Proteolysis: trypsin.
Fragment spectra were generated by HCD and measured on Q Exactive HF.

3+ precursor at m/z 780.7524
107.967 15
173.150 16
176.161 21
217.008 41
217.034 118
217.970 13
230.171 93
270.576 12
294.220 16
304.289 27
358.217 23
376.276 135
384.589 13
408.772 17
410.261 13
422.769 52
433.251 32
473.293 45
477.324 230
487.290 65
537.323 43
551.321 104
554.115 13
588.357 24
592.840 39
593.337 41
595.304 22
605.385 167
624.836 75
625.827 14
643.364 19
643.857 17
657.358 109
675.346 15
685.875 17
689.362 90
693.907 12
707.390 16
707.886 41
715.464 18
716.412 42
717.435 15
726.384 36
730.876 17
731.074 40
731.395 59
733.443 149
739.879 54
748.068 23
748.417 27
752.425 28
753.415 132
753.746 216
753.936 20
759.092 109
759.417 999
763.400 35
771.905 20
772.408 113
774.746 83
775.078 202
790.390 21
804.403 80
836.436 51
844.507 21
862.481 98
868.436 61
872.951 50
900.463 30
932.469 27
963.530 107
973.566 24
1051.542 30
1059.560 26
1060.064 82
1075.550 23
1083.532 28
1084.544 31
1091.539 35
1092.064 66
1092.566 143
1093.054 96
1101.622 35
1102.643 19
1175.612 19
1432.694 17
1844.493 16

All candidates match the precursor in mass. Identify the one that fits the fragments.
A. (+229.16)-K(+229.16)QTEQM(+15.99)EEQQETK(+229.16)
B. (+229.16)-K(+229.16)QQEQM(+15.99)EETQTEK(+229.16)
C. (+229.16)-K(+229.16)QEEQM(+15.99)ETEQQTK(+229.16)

Option C: (+229.16)-K(+229.16)QEEQM(+15.99)ETEQQTK(+229.16).

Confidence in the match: 99%
Ion assignments: 759.417 precursor-CH4SO^3+, 477.324 y2, 775.078 precursor-NH3^3+, 605.385 y3, 733.443 y4, 1092.566 y7, 376.276 y1, 963.530 y6, 551.321 b5^2+, 862.481 y5, 230.171 cleaved tag, 689.362 b7^2+, 774.746 precursor-H2O^3+, 804.403 b9^2+, 624.836 b6^2+, 487.290 b4^2+, 868.436 b10^2+, 739.879 b8^2+, 422.769 b3^2+, 716.412 y4-NH3, 1101.622 b5, 932.469 b11^2+, 973.566 b4, 588.357 y3-NH3, 358.217 y4-H2O^2+, 1075.550 y7-NH3, 1175.612 y8-CH4SO, 730.876 b8-H2O^2+, 294.220 b1^2+